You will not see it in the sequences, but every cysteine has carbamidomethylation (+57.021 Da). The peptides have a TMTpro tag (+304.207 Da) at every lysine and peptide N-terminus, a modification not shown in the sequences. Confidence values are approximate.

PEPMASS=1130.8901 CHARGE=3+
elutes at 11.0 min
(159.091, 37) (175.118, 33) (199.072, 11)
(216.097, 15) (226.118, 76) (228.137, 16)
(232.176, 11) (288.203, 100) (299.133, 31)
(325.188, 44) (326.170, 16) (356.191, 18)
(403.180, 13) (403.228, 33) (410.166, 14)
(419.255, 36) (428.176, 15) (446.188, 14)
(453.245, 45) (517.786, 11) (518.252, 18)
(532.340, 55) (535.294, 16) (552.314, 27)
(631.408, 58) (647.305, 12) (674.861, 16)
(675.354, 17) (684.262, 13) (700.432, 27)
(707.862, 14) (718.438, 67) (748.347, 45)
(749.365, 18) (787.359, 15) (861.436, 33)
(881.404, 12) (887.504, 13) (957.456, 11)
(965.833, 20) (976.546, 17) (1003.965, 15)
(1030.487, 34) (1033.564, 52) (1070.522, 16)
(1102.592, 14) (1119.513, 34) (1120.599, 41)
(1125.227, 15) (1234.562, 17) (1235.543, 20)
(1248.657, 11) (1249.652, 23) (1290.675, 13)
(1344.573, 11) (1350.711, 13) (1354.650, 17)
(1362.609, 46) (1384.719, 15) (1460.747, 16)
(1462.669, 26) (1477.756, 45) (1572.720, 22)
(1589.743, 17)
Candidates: {"NLVSWESQTQPQVQVQDEEITEDDLR": "99%"}
Chemical formula: C138[13C]7H229N37[15N]2O54
Theoretical neutral mass: 3389.6548 Da
Mass error: -1.9 ppm
Backbone bonds with an ion: 19 of 25
Organism: Homo sapiens
Neutral mass: 3389.648 Da
Order not fixed by the main ion series: W5-E6, T9-Q10, P11-V13, Q14-V15
Peak annotations: 159.091 imm(W), 175.118 y1, 216.097 int(SQ), 226.118 int(QP), 288.203 y2, 325.188 int(PQV), 356.191 int(QVQ), 403.228 y3, 419.255 b1, 446.188 int(ESQT), 453.245 int(QPQV), 518.252 y4, 532.340 b2, 552.314 int(PQVQV), 631.408 b3, 647.305 y5, 700.432 b4-18, 718.438 b4, 748.347 y6, 861.436 y7, 887.504 b5-17, 957.456 y16^2, 1033.564 b6, 1102.592 b7-18, 1119.513 y9, 1120.599 b7, 1125.227 p-17^3, 1234.562 y10, 1235.543 y21-17^2, 1248.657 b8, 1344.573 y11-18, 1362.609 y11, 1460.747 b10-17, 1477.756 b10, 1572.720 y13-17, 1589.743 y13

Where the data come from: The sample comes from Homo sapiens. Experimental condition: run type: fraction series; material: spinal cord tissue; extract: high-pH reversed-phase peptide fraction; fraction: 49. Proteins were subjected to digestion with trypsin. Spectra were acquired by HCD fragmentation; the instrument was Orbitrap Astral.